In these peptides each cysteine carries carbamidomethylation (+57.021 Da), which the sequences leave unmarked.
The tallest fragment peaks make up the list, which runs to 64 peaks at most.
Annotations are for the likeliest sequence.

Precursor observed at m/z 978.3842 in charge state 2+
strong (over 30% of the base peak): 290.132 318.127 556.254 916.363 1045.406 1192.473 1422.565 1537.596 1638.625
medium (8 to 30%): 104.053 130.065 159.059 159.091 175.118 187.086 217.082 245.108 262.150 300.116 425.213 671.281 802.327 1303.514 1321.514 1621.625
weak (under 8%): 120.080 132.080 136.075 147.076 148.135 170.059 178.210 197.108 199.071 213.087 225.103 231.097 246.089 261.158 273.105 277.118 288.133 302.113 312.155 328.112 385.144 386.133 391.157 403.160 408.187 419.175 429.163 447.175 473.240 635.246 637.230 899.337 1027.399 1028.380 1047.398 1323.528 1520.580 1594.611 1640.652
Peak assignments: 104.05 immonium M | 120.08 immonium F | 136.08 immonium Y | 159.09 immonium W | 175.12 y1 | 199.07 TD-18 internal | 213.09 TE-18 internal | 217.08 TD internal | 231.10 TE internal | 246.09 NM internal | 262.15 y2 | 277.12 EF internal | 288.13 WT internal | 290.13 a2 | 300.12 b2-18 | 318.13 b2 | 391.16 FEN internal | 403.16 WTD internal | 408.19 y3-17 | 419.18 b3 | 425.21 y3 | 447.18 TDTE internal | 556.25 y4 | 635.25 b5 | 671.28 y5 | 802.33 y6 | 899.34 y7-17 | 916.36 y7 | 1027.40 y8-18 | 1028.38 y8-17 | 1045.41 y8 | 1192.47 y9 | 1303.51 y10-18 | 1321.51 y10 | 1422.57 y11 | 1537.60 y12 | 1621.63 y13-17 | 1638.63 y13
Shortlist:
- MWTDTEFENMDMYSR 99%
PTMs: none | Formula: C83H118N20O29S3 | Theoretical neutral mass: 1954.7536 Da | Cleavages seen: 13 of 14 | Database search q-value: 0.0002 | Neutral mass: 1954.754 Da | Residues the ladder does not order: M1-W2

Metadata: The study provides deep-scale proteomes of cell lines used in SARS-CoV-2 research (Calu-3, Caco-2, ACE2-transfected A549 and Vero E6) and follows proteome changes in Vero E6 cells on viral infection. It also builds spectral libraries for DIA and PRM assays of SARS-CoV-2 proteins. Proteolysis: trypsin. The instrument was Orbitrap Fusion Lumos.